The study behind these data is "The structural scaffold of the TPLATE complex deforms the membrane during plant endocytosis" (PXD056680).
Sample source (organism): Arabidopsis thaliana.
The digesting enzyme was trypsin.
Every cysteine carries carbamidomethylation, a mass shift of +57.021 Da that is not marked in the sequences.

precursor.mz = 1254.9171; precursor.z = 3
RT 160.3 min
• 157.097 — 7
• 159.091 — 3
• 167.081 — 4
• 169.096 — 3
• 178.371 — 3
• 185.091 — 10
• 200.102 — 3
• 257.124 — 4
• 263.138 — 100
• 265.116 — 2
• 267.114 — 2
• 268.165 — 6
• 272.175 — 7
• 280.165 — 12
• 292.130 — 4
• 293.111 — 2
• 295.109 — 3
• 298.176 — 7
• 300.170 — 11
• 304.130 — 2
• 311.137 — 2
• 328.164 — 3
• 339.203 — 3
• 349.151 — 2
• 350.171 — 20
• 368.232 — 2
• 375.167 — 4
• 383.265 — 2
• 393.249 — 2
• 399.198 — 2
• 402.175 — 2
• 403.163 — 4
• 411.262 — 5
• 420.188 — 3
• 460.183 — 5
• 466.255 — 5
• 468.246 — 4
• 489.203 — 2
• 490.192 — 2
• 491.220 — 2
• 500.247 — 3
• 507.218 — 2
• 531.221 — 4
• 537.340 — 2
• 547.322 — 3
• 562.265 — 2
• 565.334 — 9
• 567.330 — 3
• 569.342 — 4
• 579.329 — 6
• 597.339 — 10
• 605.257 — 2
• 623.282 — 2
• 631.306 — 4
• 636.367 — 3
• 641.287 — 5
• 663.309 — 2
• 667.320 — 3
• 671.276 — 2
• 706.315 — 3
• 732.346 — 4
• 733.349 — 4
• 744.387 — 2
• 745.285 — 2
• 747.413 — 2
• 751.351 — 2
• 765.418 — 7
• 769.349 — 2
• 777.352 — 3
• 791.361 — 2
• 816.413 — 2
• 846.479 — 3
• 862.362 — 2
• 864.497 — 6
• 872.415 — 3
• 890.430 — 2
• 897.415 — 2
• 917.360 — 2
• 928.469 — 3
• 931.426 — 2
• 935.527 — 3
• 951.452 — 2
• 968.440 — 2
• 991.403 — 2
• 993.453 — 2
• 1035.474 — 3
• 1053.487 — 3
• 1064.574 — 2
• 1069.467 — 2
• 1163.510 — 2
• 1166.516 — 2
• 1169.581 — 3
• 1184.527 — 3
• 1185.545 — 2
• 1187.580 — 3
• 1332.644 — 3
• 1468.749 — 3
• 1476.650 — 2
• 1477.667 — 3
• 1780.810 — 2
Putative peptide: LWPSLPAVAEYTGTYMYEGSGFMATAAQQYGASPF (0.90)
Monoisotopic mass: 3761.7058 Da | Error: +6.3 ppm | Precursor neutral mass: 3761.729 Da
Marked peaks:
157.097	internal-PS-CO
159.091	immonium W
167.081	internal-PS-H2O
169.096	internal-PA
185.091	internal-PS
200.102	internal-AQ
257.124	internal-QQ
263.138	y2+
265.116	internal-YT
267.114	internal-YM-CO
268.165	internal-PAV
272.175	a2+
280.165	internal-PSL-H2O
292.130	internal-QY
293.111	internal-EY
295.109	internal-YM
298.176	internal-PSL
300.170	b2+
304.130	internal-MAT
328.164	internal-AQQ
339.203	internal-PAVA
349.151	internal-QYG
350.171	y3+
375.167	internal-MATA
399.198	internal-AAQQ
420.188	internal-QQY
468.246	internal-PAVAE
491.220	internal-AQQY
565.334	internal-PSLPAV
569.342	a5+
579.329	b5-H2O+
597.339	b5+
623.282	y6-H2O+
631.306	internal-PAVAEY
641.287	y6+
747.413	b7-H2O+
765.418	b7+
769.349	y7+
846.479	b8-H2O+
864.497	b8+
897.415	y8+
935.527	b9+
968.440	y9+
1064.574	b10+
1468.749	b14-H2O+